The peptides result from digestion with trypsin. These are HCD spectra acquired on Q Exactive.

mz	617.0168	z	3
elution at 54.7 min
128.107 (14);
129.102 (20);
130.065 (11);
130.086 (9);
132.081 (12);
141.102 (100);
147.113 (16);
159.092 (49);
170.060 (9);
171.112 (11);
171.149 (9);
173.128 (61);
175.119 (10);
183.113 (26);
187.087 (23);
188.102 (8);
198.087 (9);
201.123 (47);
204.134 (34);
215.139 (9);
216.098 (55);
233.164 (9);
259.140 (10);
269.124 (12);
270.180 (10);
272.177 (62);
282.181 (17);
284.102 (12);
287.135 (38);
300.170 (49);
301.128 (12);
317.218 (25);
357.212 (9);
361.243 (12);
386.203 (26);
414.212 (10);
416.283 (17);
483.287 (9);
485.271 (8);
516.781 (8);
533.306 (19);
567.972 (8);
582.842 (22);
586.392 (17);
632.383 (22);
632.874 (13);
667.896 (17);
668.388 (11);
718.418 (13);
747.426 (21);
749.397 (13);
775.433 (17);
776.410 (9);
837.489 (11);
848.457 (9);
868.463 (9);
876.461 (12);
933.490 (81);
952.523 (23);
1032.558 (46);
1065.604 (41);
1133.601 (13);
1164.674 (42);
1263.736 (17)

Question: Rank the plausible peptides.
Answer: IWNTAVVIDNHGIVLGK - 99%

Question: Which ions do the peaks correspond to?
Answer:
m/z 147.113: y1
m/z 204.134: y2
m/z 317.218: y3
m/z 416.283: y4
m/z 586.392: y6
m/z 837.489: y8
m/z 952.523: y9
m/z 1065.604: y10
m/z 533.306: y10++
m/z 1164.674: y11
m/z 582.842: y11++
m/z 1263.736: y12
m/z 632.383: y12++
m/z 667.896: y13++
m/z 718.418: y14++
m/z 775.433: y15++
m/z 868.463: y16++
m/z 300.170: b2
m/z 414.212: b3
m/z 129.102: y1-H2O
m/z 130.086: y1-NH3
m/z 272.177: a2
m/z 269.124: int. NTA-H2O
m/z 270.180: int. AVV
m/z 287.135: int. NTA
m/z 386.203: int. NTAV
m/z 159.092: Imm-W

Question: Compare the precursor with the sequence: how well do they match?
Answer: Computed m/z 617.0159, giving +1.5 ppm error.